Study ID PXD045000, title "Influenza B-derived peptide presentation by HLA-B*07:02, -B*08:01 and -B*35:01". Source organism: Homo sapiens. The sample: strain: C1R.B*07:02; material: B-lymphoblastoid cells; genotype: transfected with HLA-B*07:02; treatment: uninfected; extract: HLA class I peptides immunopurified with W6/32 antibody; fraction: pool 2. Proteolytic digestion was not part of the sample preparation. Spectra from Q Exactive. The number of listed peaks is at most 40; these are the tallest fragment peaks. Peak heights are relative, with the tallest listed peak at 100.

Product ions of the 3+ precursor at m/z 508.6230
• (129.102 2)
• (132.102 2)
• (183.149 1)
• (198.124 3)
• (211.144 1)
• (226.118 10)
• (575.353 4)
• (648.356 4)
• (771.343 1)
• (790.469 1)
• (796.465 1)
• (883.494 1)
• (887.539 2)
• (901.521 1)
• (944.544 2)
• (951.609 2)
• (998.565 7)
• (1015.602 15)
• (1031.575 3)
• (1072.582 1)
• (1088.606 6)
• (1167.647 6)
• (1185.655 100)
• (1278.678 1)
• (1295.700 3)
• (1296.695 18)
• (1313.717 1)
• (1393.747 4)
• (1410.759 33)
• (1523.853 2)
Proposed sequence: IPQPGSGPSKTSRVL, probability 99%
Modifications: none; Elemental formula: C66H114N20O21; Calculated mass: 1522.8467 Da; Precursor error: +0.3 ppm; Bonds covered: 10 of 14; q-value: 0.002; From protein: Bcl-2-related protein A1 (BCL2A1, Q16548)
Peak assignments:
y1 132.102
a2 183.149
internal PQ-CO 198.124
b2 211.144
internal PQ 226.118
y5 575.353
y13-H2O 2+ 648.356
y7 790.469
y8 887.539
y9 944.544
y10 1031.575
y11 1088.606
y12-H2O 1167.647
y12 1185.655
y13-H2O 1295.700
y13-NH3 1296.695
y13 1313.717
y14-NH3 1393.747
y14 1410.759
p 1523.853